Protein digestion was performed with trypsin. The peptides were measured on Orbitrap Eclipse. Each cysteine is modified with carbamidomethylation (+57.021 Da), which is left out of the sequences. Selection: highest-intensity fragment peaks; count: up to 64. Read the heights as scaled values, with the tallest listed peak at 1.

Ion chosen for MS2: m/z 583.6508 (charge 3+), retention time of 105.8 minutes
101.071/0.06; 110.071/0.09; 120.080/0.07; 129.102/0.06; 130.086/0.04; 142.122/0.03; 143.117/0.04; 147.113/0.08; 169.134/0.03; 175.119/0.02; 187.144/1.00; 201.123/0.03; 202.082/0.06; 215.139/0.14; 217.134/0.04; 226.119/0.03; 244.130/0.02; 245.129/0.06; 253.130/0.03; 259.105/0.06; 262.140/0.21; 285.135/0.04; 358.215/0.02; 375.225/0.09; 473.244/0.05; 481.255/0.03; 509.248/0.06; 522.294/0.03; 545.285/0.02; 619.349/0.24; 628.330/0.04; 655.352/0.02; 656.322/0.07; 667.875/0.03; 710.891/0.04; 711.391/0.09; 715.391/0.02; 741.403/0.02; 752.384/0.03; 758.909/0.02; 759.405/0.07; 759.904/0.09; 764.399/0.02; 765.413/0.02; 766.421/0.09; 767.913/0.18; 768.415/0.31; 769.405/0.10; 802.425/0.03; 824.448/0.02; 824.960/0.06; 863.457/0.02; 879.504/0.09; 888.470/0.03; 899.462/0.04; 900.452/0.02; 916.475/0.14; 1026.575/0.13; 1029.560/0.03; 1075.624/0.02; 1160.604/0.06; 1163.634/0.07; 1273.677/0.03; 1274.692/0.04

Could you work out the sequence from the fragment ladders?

Precursor m/z = 583.6508, charge = 3+, neutral mass = 1747.931 Da.

y-ion ladder, read starting at the C-terminus, from H2O plus a proton (19.018):
y1 147.113: +128.095 = K
y2 262.140: +115.027 = D
y3 375.225: +113.085 = L/I
y4 522.294: +147.069 = F
y5 619.349: +97.055 = P
y6 766.421: +147.072 = F
y7 879.504: +113.083 = L/I
y8 1026.575: +147.071 = F
y9 1163.634: +137.059 = H
Subtract the last y ion from the whole peptide (MH+): 585.30 = an unresolved gap

We read the b series from the N-terminus, starting from a proton (1.007):
b2 215.139: +214.132 = a gap, perhaps L/I + T
b? 473.244: +258.105 = a mass that would fit E + E

Given the precursor mass, the b ion at 473.244 and the y ion at 1163.634 break bonds that are 113.07 apart: L/I

Combined: [214.132 Da][258.105 Da]LHFLFPFLDK. These steps give only the mass of each gap. Any L could be I.

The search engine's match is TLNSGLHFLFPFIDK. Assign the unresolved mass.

214.132: TL, 214.132 by calculation
258.105: NSG, 258.096 by calculation
Total: 1747.930 Da calculated, 1747.931 Da from the precursor.

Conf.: 99%
Annotated peaks:
147.113: y1 +K
262.140: y2 +D
375.225: y3 +I
522.294: y4 +F
619.349: y5 +P
766.421: y6 +F
879.504: y7 +L
1026.575: y8 +F
1163.634: y9 +H
710.891: y12^2+ +SGL
767.913: y13^2+ +N
824.448: y14^2+ +L
215.139: b2 +TL
473.244: b5 +NSG
129.102: y1-H2O
130.086: y1-NH3
244.130: y2-H2O
758.909: y13-H2O^2+
759.405: y13-NH3^2+
187.144: a2
202.082: int NS
217.134: int FP-CO
245.129: int FP
259.105: int NSG
285.135: int HF
358.215: int LFP
110.071: immonium H
120.080: immonium F
759.904: y13-NH3^2+ M+1
768.415: y13^2+ M+1